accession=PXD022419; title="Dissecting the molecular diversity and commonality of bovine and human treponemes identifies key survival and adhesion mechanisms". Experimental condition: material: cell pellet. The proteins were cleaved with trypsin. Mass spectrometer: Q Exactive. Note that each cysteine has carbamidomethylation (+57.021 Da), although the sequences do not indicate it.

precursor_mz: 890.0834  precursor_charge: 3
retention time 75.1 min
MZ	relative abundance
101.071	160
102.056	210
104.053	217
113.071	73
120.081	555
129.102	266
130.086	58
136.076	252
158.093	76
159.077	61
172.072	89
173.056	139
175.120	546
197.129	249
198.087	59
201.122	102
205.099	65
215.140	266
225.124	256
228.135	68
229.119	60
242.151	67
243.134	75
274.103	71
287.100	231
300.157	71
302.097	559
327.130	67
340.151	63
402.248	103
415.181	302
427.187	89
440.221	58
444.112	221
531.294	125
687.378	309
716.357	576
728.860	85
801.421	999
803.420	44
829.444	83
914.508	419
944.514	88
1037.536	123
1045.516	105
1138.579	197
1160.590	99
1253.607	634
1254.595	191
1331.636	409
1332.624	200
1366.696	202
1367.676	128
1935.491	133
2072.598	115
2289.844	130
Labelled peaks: 175.120 [y1 +R], 402.248 [y3 +NI], 531.294 [y4 +E], 687.378 [y6 +GV], 801.421 [y7 +N], 914.508 [y8 +I], 1160.590 [y10 +DM], 1331.636 [y12 +GN], 243.134 [b2 +EL], 158.093 [y1-NH3], 225.124 [b2-H2O], 340.151 [b3-H2O], 427.187 [b4-H2O], 102.056 [a1], 215.140 [a2], 159.077 [internal TG], 172.072 [internal GN], 201.122 [internal LD-CO], 205.099 [internal GF], 228.135 [internal IN], 229.119 [internal LD], 242.151 [internal AIG], 287.100 [internal GND], 101.071 [Imm-Q], 104.053 [Imm-M], 120.081 [Imm-F]
Hits:
  ELDSQGFTGMSAIGNDMINGVENIR (confidence 0.90)
Modifications: none
Formula: C110H178N32O41S2
Calculated monoisotopic mass: 2667.2269 Da
Bonds covered: 9 of 24
Order not shown by the fragments: E1-L2, D3-I13, G14-N15, D16-M17, G20-V21, N23-I24